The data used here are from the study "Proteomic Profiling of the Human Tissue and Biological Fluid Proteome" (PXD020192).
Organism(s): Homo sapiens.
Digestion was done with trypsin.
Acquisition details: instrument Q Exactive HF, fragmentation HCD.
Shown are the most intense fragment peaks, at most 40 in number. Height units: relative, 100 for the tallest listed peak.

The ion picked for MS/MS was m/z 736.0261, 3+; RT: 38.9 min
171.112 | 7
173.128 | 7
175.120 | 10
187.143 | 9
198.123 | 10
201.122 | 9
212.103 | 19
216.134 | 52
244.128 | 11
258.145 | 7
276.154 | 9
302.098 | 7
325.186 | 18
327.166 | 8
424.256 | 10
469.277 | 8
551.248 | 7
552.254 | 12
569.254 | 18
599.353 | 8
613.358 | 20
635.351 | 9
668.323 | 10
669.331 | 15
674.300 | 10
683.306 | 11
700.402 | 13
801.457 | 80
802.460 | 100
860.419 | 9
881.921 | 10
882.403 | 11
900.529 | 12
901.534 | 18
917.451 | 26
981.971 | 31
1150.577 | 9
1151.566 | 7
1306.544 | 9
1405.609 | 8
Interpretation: [Carbamidomethyl]-SVTVTQKVEEHEETFEEK
ID confidence: speculative, 30%
Neutral mass: 2205.056 Da
Assigned peaks: 216.134: a2, 244.128: b2, 258.145: y2-H2O, 276.154: y2, 327.166: y5^2, 801.457: b7, 881.921: y14^2, 900.529: b8, 981.971: y16^2, 1306.544: y10, 1405.609: y11